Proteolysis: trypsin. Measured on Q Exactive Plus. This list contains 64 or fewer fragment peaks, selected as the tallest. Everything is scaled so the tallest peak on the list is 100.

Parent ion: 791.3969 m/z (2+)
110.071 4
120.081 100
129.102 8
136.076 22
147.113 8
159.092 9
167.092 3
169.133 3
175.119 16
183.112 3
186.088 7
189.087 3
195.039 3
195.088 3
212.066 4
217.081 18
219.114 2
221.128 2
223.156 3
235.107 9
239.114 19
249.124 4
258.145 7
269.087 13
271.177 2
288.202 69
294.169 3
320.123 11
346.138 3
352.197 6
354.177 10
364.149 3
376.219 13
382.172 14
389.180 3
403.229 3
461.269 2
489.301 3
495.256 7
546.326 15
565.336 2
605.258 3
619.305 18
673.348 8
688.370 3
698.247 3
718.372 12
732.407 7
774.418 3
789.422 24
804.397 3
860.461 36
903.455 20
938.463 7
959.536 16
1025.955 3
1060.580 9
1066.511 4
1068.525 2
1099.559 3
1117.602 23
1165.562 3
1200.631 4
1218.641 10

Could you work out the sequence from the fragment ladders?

Charge 2+ and m/z 791.3969 put the neutral mass of the precursor at 1580.779 Da.

y ladder, starting at 19.018 for water plus a proton, read from the C-terminus:
y1 147.113: +128.095 = K
y3 376.219: +229.106 = a gap consistent with Q + T
y4 489.301: +113.082 = L/I
y5 546.326: +57.025 = G
y6 732.407: +186.081 = W
y7 789.422: +57.015 = G
y8 860.461: +71.039 = A
y9 959.536: +99.075 = V
y10 1060.580: +101.044 = T
y11 1117.602: +57.022 = G
y12 1218.641: +101.039 = T
Remaining mass between the last y ion and MH+: 363.15 = a gap of unknown composition

b series read N-terminus first; origin at a proton (1.007):
b2 217.081: +216.074 = a gap consistent with D + T, or E + S
b3 364.149: +147.068 = F

Together the steps give {216.074}FTGTVAGWGL{229.106}K, with each open stretch written as its mass. I and L are not distinguished.

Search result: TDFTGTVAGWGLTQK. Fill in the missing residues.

216.074 Da is TD, whose residues add up to 216.075.
229.106 Da is TQ, whose residues add up to 229.106.
The whole peptide comes to 1580.783 Da, against 1580.779 measured.

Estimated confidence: 99%
Labelled peaks:
120.081 → immonium F
129.102 → y1-H2O
147.113 → y1
159.092 → immonium W
189.087 → a2
217.081 → b2
221.128 → internal FT-CO
249.124 → internal FT
258.145 → y2-NH3
346.138 → b3-H2O
364.149 → b3
376.219 → y3
489.301 → y4
546.326 → y5
605.258 → b6-H2O
732.407 → y6
789.422 → y7
860.461 → y8
959.536 → y9
1060.580 → y10
1117.602 → y11
1200.631 → y12-H2O
1218.641 → y12